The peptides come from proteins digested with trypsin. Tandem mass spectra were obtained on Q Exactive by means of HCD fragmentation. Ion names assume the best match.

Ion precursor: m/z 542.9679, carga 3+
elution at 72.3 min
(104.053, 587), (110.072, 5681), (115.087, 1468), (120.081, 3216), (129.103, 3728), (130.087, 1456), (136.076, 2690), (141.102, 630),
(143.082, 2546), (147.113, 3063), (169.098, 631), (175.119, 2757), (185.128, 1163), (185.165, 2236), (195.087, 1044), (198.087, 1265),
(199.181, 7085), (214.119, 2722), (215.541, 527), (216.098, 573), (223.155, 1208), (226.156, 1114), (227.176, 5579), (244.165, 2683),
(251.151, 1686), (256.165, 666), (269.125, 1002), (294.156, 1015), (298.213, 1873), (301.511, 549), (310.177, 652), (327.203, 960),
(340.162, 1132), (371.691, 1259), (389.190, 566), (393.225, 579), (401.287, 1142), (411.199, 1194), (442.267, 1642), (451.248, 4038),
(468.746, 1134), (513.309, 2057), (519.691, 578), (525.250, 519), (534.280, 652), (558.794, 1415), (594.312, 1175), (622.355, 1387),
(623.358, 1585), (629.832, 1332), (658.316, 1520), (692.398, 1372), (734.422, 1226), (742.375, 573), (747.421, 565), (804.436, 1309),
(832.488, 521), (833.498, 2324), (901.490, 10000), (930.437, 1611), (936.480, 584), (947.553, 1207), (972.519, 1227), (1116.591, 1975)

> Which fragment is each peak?
147.113 [y1] | 244.165 [y2] | 513.309 [y5] | 747.421 [y7] | 804.436 [y8] | 901.490 [y9] | 451.248 [y9^2+] | 972.519 [y10] | 1116.591 [y12] | 558.794 [y12^2+] | 594.312 [y13^2+] | 629.832 [y14^2+] | 227.176 [b2] | 298.213 [b3] | 129.103 [y1-H2O] | 130.087 [y1-NH3] | 226.156 [y2-H2O] | 199.181 [a2] | 115.087 [internal-AA-CO] | 141.102 [internal-AP-CO] | 143.082 [internal-AA] | 169.098 [internal-AP] | 185.128 [internal-LA] | 198.087 [internal-AGS-H2O] | 214.119 [internal-AAA] | 216.098 [internal-AGS] | 256.165 [internal-LAA] | 327.203 [internal-LAAA] | 110.072 [Imm-H]

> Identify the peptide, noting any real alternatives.
  LLAAAAGSAPGPHPTAPK [0.99]

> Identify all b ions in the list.
b2 and b3.

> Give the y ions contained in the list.
y1, y2, y5, y7, y8, y9, y10, y12, y13 and y14.

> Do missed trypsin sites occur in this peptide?
None.